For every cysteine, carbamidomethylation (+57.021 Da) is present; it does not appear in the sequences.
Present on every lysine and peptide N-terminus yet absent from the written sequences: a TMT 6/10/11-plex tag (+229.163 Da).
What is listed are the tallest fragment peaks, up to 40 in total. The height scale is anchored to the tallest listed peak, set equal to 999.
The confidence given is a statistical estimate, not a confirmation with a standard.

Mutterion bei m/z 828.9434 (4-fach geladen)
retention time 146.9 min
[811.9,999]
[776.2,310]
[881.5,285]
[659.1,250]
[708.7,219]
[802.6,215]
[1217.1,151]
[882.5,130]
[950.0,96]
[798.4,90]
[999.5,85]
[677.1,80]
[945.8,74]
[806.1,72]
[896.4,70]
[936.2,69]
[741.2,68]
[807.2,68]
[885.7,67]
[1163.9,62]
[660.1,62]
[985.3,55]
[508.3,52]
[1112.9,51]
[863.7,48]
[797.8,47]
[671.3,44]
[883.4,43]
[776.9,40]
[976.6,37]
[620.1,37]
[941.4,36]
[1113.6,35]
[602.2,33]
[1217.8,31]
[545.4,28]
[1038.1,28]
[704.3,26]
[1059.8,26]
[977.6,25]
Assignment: none found
Observed mass: 3311.744 Da

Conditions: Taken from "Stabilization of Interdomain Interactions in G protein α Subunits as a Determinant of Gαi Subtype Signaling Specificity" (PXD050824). In terms of species, the sample is from Homo sapiens. Proteins were cut into peptides with trypsin. Precursors were fragmented using CID; instrument: Orbitrap Fusion. Low-resolution MS/MS; allow 0.5 m/z on fragment masses.